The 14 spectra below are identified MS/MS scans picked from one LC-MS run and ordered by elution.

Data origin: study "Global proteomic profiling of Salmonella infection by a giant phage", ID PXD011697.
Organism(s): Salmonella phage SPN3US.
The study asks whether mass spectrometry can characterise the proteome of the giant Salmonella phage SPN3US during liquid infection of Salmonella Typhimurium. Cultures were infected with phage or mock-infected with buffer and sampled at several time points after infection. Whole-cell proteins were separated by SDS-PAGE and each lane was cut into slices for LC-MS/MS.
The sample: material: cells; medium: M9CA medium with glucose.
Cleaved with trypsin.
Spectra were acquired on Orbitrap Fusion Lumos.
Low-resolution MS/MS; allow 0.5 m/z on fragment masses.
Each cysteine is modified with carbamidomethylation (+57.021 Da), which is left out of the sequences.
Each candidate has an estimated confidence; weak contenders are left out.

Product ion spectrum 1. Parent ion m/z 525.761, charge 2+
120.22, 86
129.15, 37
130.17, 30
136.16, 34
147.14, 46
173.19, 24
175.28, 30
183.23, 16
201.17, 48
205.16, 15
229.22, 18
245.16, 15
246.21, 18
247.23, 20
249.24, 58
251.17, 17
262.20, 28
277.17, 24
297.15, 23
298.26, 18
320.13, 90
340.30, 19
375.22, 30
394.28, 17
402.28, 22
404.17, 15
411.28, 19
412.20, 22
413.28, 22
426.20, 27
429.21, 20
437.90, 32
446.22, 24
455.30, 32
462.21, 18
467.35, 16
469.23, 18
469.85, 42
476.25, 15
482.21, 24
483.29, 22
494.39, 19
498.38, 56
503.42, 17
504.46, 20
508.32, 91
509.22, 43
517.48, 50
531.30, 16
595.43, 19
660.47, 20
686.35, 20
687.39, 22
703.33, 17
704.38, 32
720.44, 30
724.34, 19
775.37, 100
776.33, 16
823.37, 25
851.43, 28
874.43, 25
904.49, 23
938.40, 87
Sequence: ISM(ox)QEALDK [0.99]
Theoretical neutral mass: 1049.5063 Da | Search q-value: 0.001 | Order not shown by the fragments: none
Fragment matches:
129.15 → y1-H2O
147.14 → y1
173.19 → a2
183.23 → b2-H2O
201.17 → b2
245.16 → y2-NH3
262.20 → y2
320.13 → a3
375.22 → y3
429.21 → y4-NH3
446.22 → y4
469.23 → y8(2+)
476.25 → b4
686.35 → y6-NH3
703.33 → y6
904.49 → b8

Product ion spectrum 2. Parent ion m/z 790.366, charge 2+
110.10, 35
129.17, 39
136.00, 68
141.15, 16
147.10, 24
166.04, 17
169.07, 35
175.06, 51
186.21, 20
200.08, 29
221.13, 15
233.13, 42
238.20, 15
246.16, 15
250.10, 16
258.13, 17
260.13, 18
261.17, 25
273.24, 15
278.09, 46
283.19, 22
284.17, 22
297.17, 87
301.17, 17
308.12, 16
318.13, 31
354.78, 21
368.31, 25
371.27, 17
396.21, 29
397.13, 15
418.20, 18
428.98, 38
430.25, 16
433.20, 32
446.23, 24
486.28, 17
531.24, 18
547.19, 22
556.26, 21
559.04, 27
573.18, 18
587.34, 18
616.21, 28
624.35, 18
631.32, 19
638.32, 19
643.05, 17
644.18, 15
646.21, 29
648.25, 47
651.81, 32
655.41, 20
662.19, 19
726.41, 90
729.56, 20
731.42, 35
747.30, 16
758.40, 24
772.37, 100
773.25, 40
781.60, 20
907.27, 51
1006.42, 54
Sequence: YNPAQVCVTNDNGK [0.99]
Theoretical neutral mass: 1578.7097 Da | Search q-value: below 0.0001 | Order not shown by the fragments: Y1-N2, P3-A4, N12-G13
Fragment matches:
147.10 → y1
250.10 → a2
260.13 → b2-H2O
278.09 → b2
318.13 → y3
418.20 → a4
433.20 → y4
446.23 → b4
547.19 → y5
556.26 → b5-H2O
648.25 → y6
651.81 → y12(2+)
747.30 → y7
781.60 → prec-H2O(2+)
907.27 → y8
1006.42 → y9

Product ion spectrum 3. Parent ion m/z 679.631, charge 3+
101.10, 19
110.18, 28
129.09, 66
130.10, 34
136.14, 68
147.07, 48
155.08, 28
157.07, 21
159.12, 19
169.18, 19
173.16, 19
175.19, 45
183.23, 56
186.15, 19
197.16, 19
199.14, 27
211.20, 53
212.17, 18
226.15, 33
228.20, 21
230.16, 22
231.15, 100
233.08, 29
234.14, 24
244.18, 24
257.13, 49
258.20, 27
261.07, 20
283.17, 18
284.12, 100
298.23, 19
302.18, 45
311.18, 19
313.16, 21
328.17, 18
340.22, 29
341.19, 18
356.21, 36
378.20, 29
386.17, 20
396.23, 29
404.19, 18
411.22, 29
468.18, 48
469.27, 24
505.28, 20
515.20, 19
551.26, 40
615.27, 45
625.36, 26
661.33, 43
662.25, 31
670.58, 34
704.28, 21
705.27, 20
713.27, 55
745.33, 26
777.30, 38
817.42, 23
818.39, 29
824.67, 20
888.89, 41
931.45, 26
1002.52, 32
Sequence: YPGATTMWSCHGHGPYSK [0.90]
Theoretical neutral mass: 2035.8669 Da | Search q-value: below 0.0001 | From protein: Uncharacterized protein (SPN3US_0114, G5DEK7) | Organism: Salmonella phage | Order not shown by the fragments: Y1-P2, G3-H11, G12-H13, G14-P15, Y16-S17
Fragment matches:
110.18 → immonium H
129.09 → y1-H2O
136.14 → immonium Y
147.07 → y1
159.12 → immonium W
199.14 → y3(2+)
233.08 → a2
261.07 → b2
551.26 → y5
704.28 → b7-H2O
745.33 → y7
888.89 → y16(2+)

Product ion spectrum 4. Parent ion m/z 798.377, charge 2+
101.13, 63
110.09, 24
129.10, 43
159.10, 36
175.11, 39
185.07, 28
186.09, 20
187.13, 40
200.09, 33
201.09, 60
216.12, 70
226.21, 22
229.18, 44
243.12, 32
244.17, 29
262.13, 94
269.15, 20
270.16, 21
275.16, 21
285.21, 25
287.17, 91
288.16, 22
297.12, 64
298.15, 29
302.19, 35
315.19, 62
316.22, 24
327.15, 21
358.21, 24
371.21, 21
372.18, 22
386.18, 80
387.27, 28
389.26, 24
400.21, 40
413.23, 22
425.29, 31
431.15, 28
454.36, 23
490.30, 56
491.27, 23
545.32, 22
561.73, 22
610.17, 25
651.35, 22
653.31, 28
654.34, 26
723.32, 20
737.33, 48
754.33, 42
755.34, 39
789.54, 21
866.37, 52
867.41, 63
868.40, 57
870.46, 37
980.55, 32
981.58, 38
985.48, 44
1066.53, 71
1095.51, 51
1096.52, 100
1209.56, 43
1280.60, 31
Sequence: SVDATHDFLSNAYR [0.90]
Theoretical neutral mass: 1594.7376 Da | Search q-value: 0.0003 | Order not shown by the fragments: S1-V2, A4-T5, S10-Y13
Fragment matches:
110.09 → immonium H
159.10 → a2
175.11 → y1
187.13 → b2
302.19 → b3
561.73 → y9(2+)
610.17 → y5
723.32 → y6
789.54 → prec-H2O(2+)
870.46 → y7
985.48 → y8

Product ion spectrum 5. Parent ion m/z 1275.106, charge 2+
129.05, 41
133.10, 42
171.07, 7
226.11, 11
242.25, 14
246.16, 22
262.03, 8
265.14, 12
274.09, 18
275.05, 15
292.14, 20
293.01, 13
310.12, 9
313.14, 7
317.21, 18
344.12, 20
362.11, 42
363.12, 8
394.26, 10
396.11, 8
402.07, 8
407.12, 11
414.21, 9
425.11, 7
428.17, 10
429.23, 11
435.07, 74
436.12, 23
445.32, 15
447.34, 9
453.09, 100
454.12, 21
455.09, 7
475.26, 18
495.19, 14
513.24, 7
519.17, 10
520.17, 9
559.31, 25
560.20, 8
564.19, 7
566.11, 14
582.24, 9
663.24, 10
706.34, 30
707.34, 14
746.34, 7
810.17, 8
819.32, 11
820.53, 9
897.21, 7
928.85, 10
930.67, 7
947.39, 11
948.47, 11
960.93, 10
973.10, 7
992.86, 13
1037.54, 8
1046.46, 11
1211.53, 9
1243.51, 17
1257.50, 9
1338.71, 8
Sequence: EYCIKPM(ox)NCPGHVQIFNQGLK [0.99]
Theoretical neutral mass: 2548.2025 Da | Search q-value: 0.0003 | Order not shown by the fragments: E1-C3, K5-H12, G19-K21
Fragment matches:
129.05 → y1-H2O
265.14 → a2
317.21 → y3
425.11 → a3
428.17 → y4-NH3
435.07 → b3-H2O
436.12 → b3-H2O isotope
445.32 → y4
453.09 → b3
454.12 → b3 isotope
559.31 → y5
560.20 → y5 isotope
566.11 → b4
706.34 → y6
707.34 → y6 isotope
819.32 → y7
947.39 → y8
1046.46 → y9

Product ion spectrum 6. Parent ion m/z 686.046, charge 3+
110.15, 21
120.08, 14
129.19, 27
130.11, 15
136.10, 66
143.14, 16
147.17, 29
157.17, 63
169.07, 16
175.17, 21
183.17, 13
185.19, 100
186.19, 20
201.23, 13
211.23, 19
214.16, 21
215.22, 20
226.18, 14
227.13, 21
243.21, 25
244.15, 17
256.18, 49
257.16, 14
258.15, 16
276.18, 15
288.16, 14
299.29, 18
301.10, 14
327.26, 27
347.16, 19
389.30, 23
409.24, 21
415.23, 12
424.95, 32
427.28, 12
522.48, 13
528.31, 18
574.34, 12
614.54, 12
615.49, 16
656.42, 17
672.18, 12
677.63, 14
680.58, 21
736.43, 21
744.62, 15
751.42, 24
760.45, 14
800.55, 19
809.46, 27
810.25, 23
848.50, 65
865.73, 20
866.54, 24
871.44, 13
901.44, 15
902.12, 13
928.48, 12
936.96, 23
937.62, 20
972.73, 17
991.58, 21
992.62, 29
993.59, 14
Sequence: LAAALEQGSSHPLAHAILEK [0.99]
Theoretical neutral mass: 2055.1113 Da | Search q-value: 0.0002 | Order not shown by the fragments: L1-A2, L5-E6, G8-S10, P12-I17
Fragment matches:
110.15 → immonium H
129.19 → y1-H2O
147.17 → y1
157.17 → a2
185.19 → b2
256.18 → b3
258.15 → y2-H2O
276.18 → y2
299.29 → a4
327.26 → b4
389.30 → y3
680.58 → y13(2+)
736.43 → b8-H2O
744.62 → y14(2+)
865.73 → y16(2+)
928.48 → b10
991.58 → y9

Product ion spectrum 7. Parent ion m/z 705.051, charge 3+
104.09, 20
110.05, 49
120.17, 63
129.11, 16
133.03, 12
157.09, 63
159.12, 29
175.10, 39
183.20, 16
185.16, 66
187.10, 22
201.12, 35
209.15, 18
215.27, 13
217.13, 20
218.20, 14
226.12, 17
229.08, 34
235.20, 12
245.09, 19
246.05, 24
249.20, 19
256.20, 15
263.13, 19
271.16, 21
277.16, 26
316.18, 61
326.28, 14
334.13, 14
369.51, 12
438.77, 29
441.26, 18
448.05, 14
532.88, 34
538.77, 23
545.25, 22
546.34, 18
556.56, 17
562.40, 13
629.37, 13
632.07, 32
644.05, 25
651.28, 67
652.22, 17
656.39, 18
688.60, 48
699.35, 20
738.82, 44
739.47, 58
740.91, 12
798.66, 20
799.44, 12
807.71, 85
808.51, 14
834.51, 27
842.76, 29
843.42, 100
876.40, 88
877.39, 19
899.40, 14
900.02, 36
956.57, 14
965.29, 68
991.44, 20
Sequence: AIMIAHTLGNAFNLSEVRR [0.90]
Theoretical neutral mass: 2112.1262 Da | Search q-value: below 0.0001 | Order not shown by the fragments: A1-I2, G9-R18
Fragment matches:
104.09 → immonium M
110.05 → immonium H
120.17 → immonium F
157.09 → a2 or y1-H2O
175.10 → y1
185.16 → b2
316.18 → b3
629.37 → y5-NH3
632.07 → y11(2+)
688.60 → y12(2+)
699.35 → prec-H2O(3+)
738.82 → y13(2+)
807.71 → y14(2+)
843.42 → y15(2+)
899.40 → y16(2+)
965.29 → y17(2+)

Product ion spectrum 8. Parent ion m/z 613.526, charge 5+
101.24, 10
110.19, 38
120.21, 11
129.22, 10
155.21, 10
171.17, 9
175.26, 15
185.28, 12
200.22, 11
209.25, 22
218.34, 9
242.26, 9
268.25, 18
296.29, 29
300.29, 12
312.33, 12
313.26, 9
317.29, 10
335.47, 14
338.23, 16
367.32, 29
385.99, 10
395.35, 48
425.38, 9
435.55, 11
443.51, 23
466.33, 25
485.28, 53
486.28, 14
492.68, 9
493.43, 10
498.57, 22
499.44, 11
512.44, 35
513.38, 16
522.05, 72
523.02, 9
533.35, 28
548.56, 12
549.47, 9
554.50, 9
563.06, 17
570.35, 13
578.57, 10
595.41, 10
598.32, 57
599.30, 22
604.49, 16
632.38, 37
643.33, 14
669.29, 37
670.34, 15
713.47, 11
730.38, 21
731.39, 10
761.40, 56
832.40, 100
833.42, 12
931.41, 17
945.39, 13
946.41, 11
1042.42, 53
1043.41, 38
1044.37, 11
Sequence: HAEFLAQQDGVIHLLHVLPGSASMSLHR [0.99]
Theoretical neutral mass: 3062.5872 Da | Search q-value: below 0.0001 | Order not shown by the fragments: H1-A2, Q7-V17, G20-A22
Fragment matches:
110.19 → immonium H
120.21 → immonium F
175.26 → y1
209.25 → b2
312.33 → y2
335.47 → b6(2+)
338.23 → b3
425.38 → y3
485.28 → b4
486.28 → b4 isotope
512.44 → y4
513.38 → y4 isotope
522.05 → y10(2+)
578.57 → y11(2+)
598.32 → b5
599.30 → b5 isotope
643.33 → y5
669.29 → b6
670.34 → b6 isotope
730.38 → y6
731.39 → y6 isotope
945.39 → y9
1042.42 → y10
1043.41 → y10 isotope

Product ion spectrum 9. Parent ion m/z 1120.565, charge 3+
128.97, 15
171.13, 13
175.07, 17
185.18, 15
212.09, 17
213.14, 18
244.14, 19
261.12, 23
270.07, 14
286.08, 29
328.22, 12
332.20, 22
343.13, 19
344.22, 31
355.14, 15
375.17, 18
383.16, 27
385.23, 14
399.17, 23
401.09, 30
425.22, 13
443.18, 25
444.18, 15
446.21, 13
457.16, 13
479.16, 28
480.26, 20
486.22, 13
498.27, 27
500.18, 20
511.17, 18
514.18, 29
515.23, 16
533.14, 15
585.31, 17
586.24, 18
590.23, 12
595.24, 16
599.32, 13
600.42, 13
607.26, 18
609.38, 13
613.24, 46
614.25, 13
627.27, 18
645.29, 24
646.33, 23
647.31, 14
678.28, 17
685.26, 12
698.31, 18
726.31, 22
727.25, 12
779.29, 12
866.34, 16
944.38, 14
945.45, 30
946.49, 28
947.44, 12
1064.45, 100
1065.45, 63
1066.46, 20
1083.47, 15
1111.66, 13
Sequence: VLDDLGIPNYAGPLNSNTVQDVPTSTAQFANK [0.90]
Theoretical neutral mass: 3358.6681 Da | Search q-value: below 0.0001 | From protein: Virion structural protein (SPN3US_0144, G5DEN7) | Organism: Salmonella phage | Order not shown by the fragments: V1-L2, L5-G6, P8-V22, P23-T24, N31-K32
Fragment matches:
185.18 → a2
213.14 → b2
261.12 → y2
328.22 → b3
332.20 → y3
443.18 → b4
479.16 → y4
585.31 → a6
590.23 → y5-NH3
595.24 → b6-H2O
607.26 → y5
613.24 → b6
614.25 → b6 isotope
678.28 → y6
698.31 → a7
726.31 → b7
727.25 → b7 isotope
779.29 → y7
866.34 → y8
1064.45 → y10
1065.45 → y10 isotope
1083.47 → b10-NH3

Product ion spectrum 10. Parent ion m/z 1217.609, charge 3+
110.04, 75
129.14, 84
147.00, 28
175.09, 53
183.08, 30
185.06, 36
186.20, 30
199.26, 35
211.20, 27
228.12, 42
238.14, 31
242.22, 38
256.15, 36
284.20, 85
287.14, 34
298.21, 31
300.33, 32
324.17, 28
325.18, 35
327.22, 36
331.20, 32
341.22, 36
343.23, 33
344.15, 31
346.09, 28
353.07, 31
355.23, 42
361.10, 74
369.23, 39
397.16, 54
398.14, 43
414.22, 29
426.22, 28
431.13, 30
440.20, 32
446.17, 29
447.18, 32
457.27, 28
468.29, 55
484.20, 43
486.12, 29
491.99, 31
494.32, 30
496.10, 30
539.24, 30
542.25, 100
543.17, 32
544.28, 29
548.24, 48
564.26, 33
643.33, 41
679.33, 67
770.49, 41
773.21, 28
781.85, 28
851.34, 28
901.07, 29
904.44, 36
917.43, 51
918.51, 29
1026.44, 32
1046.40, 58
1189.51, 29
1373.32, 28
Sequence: RVVEGTQFECLKDTFVGPTLIAYSMEHPGAAAR [0.90]
Theoretical neutral mass: 3649.8021 Da | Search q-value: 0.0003 | Order not shown by the fragments: R1-V2, G5-Q7, C10-D13, T14-A22, S24-E26, P28-A32
Fragment matches:
110.04 → immonium H
175.09 → y1
228.12 → a2 or y2-H2O
238.14 → b2-H2O
256.15 → b2
327.22 → a3
355.23 → b3
484.20 → b4
542.25 → y6
543.17 → y6 isotope
679.33 → y7
770.49 → b7
781.85 → b13(2+)
917.43 → b8
918.51 → b8 isotope
1026.44 → y10
1046.40 → b9
1189.51 → y11

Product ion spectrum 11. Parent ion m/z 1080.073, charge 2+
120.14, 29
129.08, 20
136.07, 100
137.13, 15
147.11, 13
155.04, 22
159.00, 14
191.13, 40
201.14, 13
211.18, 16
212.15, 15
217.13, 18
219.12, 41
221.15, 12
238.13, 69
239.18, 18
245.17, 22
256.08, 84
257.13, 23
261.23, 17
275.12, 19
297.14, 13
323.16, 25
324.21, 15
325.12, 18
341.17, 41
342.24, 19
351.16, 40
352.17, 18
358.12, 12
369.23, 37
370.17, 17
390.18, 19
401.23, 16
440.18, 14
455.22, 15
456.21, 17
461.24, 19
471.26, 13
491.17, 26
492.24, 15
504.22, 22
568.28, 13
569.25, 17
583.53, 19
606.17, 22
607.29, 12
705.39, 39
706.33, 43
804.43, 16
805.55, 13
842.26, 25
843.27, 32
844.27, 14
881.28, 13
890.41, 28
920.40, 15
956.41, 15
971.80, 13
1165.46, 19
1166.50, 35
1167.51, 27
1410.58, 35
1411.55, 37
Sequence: AFYPGTLPFPLLHVDTGWK [0.90]
Theoretical neutral mass: 2158.1251 Da | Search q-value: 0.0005 | Order not shown by the fragments: A1-F2, Y3-F9, P10-L12, H13-V14, G17-W18
Fragment matches:
120.14 → immonium F
129.08 → y1-H2O
136.07 → immonium Y
147.11 → y1
159.00 → immonium W
191.13 → a2
201.14 → b2-H2O
219.12 → b2
390.18 → y3
461.24 → b4-H2O
491.17 → y4
583.53 → y10(2+)
606.17 → y5
705.39 → y6 or y12(2+)
842.26 → y7
1165.46 → y10

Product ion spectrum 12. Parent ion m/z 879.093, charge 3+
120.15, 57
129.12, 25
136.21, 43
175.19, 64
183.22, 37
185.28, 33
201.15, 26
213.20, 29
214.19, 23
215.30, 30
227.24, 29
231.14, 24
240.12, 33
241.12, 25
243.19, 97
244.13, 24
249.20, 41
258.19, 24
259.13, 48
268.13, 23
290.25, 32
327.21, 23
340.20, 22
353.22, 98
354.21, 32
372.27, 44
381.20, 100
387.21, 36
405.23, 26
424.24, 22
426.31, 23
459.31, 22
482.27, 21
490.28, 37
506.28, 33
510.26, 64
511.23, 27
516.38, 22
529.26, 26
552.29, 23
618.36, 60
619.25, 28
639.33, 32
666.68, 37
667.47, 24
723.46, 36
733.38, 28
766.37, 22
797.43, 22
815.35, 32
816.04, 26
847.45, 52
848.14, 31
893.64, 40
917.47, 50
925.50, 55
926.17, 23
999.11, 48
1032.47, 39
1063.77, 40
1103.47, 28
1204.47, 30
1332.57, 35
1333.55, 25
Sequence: (pyro)-QGVLEEFGVTM(ox)IGATADAIDKAEDR [0.99]
Theoretical neutral mass: 2634.2483 Da | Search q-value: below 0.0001 | Order not shown by the fragments: Q1-V3, G8-V9, T10-M11, G13-A14, A18-I19, A22-E23
Fragment matches:
120.15 → immonium F
175.19 → y1
240.12 → a3
268.13 → b3
290.25 → y2
381.20 → b4
459.31 → y8(2+)
482.27 → a5
490.28 → y4
510.26 → b5
511.23 → b5 isotope
552.29 → y10(2+)
618.36 → y5
619.25 → y5 isotope
639.33 → b6
666.68 → y13(2+) or y19(3+)
723.46 → y14(2+)
733.38 → y6
847.45 → y16(2+)
917.47 → y8
925.50 → y18(2+)
999.11 → y19(2+)
1032.47 → y9
1063.77 → y20(2+)
1103.47 → y10
1204.47 → y11
1332.57 → y13
1333.55 → y13 isotope

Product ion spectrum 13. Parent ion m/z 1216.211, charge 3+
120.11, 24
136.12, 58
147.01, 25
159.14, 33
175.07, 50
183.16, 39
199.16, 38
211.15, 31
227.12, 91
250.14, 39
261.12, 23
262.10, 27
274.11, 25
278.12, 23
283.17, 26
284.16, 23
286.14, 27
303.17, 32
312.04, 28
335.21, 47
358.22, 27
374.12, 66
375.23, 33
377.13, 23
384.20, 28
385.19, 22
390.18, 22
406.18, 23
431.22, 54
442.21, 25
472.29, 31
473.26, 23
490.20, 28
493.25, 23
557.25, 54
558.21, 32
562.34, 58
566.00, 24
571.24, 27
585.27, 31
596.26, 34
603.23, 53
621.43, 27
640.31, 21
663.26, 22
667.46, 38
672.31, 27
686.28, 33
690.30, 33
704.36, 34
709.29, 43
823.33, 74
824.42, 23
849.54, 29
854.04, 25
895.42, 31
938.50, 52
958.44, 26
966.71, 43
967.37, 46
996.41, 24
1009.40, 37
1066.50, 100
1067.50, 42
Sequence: NYGVTYDVTSWTDVLPEFGGDTYGADNFMQQR [0.90]
Theoretical neutral mass: 3645.5994 Da | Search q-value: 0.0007 | Order not shown by the fragments: N1-Y2, V4-L15, P16-E17, F18-Y23
Fragment matches:
120.11 → immonium F
136.12 → immonium Y
159.14 → immonium W
175.07 → y1
250.14 → a2
261.12 → b2-NH3
278.12 → b2
286.14 → y2-NH3
303.17 → y2
335.21 → b3
406.18 → a4
431.22 → y3
562.34 → y4
709.29 → y5
823.33 → y6
824.42 → y6 isotope
854.04 → y15(2+)
938.50 → y7
967.37 → y17(2+)
996.41 → b9-NH3
1009.40 → y8
1066.50 → y9
1067.50 → y9 isotope

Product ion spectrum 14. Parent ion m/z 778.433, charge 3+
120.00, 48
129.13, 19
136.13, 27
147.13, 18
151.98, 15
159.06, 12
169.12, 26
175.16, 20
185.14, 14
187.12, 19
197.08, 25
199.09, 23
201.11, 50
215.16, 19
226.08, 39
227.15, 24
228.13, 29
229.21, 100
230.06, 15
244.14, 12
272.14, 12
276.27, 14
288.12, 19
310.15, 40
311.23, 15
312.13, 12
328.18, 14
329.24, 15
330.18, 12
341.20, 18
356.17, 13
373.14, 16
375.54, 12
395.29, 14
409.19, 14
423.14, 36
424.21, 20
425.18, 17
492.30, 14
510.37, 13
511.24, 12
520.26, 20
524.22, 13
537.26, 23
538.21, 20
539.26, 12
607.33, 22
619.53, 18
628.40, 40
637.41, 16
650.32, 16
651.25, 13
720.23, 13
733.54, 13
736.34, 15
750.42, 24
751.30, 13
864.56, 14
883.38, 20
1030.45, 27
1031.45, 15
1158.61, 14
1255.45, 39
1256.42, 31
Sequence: VEVPVLLNLTPQFFEALFEK [0.99]
Theoretical neutral mass: 2332.2719 Da | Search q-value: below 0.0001 | From protein: Uncharacterized protein (SPN3US_0209, G5DEV2) | Organism: Salmonella phage | Order not shown by the fragments: V1-E2, P4-V5, N8-T10, A16-L17, F18-E19
Fragment matches:
120.00 → immonium F
147.13 → y1
201.11 → a2
229.21 → b2
310.15 → b3-H2O
328.18 → b3
423.14 → y3
524.22 → b5
607.33 → y5
628.40 → y10(2+)
637.41 → b6
736.34 → y6
750.42 → b7
751.30 → b7 isotope
883.38 → y7
1030.45 → y8
1031.45 → y8 isotope
1158.61 → y9
1255.45 → y10
1256.42 → y10 isotope